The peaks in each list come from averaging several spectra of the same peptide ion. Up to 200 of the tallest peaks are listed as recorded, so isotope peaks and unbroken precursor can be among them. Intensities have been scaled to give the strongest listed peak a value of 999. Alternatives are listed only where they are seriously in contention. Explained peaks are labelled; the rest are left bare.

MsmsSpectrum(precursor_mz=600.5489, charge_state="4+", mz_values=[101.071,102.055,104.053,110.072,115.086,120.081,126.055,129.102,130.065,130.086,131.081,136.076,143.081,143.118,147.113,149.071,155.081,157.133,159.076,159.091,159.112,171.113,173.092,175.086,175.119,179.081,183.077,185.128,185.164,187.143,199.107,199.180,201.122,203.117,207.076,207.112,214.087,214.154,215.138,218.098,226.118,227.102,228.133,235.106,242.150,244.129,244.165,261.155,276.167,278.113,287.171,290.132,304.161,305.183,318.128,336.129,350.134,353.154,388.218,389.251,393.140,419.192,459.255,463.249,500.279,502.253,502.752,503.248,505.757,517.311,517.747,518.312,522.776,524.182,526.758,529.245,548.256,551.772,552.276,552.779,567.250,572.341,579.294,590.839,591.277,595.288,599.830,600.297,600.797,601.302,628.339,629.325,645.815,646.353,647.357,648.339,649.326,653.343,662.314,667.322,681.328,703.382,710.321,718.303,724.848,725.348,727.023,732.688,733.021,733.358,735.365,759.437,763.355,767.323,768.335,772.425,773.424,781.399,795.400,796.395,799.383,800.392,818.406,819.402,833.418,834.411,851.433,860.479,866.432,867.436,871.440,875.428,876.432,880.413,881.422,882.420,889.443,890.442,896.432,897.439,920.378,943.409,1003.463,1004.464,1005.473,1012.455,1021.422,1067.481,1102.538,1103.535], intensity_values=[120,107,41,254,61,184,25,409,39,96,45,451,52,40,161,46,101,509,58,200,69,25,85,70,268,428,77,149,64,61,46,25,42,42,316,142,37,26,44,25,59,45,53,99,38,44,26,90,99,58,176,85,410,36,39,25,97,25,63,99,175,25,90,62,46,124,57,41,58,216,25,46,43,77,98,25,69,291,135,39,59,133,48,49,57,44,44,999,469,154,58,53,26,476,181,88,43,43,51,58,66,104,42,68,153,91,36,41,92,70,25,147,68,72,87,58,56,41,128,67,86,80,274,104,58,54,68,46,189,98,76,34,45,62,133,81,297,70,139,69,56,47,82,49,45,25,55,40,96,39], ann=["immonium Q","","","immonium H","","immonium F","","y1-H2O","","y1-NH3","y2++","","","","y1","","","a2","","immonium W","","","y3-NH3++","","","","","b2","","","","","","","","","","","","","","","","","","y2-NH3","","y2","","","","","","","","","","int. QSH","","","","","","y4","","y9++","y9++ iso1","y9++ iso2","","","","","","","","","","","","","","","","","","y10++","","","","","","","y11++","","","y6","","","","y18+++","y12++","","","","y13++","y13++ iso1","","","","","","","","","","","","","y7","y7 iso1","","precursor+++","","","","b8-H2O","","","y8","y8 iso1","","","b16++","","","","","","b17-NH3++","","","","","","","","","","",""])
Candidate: ALQSHLN[+0.9840]SVSATWHAFGQTTNK [high, 99%]
Modifications: deamidation on N7
Formula: C105H159N31O34
Explained intensity: 25%
Bond coverage: 13 of 21
Protein: HTH-type transcriptional repressor NanR (nanR, P0A8W0)
Protein's organism: Escherichia coli
Order not fixed by the main ion series: A1-L2, Q3-S4, H5-V9, G17-Q18

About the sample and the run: Material from Escherichia coli was analysed. Fragmentation mode: HCD.